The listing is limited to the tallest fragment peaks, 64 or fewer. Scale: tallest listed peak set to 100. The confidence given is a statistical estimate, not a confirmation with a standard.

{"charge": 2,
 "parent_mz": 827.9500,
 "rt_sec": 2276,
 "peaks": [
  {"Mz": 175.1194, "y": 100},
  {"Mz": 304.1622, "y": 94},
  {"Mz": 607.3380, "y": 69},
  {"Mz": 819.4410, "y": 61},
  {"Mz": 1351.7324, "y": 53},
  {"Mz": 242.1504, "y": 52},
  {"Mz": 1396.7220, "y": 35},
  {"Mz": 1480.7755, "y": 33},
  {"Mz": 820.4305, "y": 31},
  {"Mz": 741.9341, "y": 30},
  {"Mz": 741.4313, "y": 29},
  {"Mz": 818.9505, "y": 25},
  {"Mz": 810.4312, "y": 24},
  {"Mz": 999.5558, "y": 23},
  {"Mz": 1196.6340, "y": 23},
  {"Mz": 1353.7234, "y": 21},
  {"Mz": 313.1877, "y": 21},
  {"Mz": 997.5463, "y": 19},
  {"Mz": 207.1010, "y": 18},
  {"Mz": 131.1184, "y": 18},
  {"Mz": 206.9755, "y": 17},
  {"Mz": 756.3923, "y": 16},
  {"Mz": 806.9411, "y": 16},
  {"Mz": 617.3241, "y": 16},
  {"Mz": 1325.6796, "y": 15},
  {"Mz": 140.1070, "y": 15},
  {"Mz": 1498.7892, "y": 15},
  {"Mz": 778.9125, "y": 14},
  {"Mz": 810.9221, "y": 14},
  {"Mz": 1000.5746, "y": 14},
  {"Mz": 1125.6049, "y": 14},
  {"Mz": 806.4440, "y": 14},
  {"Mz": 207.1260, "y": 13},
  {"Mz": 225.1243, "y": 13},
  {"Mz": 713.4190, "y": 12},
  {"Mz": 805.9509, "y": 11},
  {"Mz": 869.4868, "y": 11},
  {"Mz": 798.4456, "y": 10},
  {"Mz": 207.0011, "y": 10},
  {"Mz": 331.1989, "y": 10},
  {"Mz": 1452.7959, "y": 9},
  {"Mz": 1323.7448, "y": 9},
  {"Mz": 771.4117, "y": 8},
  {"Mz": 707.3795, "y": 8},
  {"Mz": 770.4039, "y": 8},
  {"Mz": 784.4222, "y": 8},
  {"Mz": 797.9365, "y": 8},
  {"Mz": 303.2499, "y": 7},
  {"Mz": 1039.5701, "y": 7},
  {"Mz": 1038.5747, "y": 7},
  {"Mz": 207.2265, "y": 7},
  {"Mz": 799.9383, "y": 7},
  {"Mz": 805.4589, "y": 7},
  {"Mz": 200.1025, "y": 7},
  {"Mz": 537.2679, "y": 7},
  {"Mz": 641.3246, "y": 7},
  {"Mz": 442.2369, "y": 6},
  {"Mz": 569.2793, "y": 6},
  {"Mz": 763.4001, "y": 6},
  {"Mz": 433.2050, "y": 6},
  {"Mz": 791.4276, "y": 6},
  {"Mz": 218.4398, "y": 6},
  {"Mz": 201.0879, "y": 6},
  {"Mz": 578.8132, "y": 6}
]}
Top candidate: LQAEAQQLRK[Propionyl]EER (fairly confident, 90%)
Elemental formula: C69H119N23O24
Calculated monoisotopic mass: 1653.8798 Da
Intensity explained: 61%
Backbone bonds with an ion: 9 of 12
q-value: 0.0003
From protein: Hsp90 co-chaperone Cdc37 (CDC37, Q16543)
Species: Homo sapiens
Precursor neutral mass: 1653.885 Da
Stretches of unproven order: A5-Q6, Q7-R9
Ions assigned:
ion	m/z
y(1)	175.12
internal-QA	200.10
internal-AE	201.09
b(2)-NH3	225.12
b(2)	242.15
y(2)	304.16
b(3)	313.19
y(3)	433.21
b(4)	442.24
y(9)^2+	607.34
y(4)	617.32
b(6)	641.32
y(11)^2+	707.38
y(5)-NH3	756.39
y(12)^2+	771.41
precursor-H2O^2+	818.95
precursor-NH3^2+	819.44
y(6)-NH3	869.49
y(7)-NH3	997.55
b(9)	1038.57
b(9) 13C	1039.57
y(8)-NH3	1125.60
y(9)-NH3	1196.63
a(11)	1323.74
y(10)-NH3	1325.68
b(11)	1351.73
y(11)-NH3	1396.72
b(12)	1480.78

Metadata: The specimen is from Homo sapiens. Total extracts run on SDS-PAGE; histone and SNAP-H3.3 bands excised, propionylated, trypsin digested, C8 StageTip cleaned; C18 nanoLC 50-min gradient, Q Exactive HF DDA top10. Recorded for this sample: strain: U2OS; material: cells (histone gel bands from total extract). The proteins had been digested by trypsin. Instrument: Q Exactive HF (fragmentation by HCD).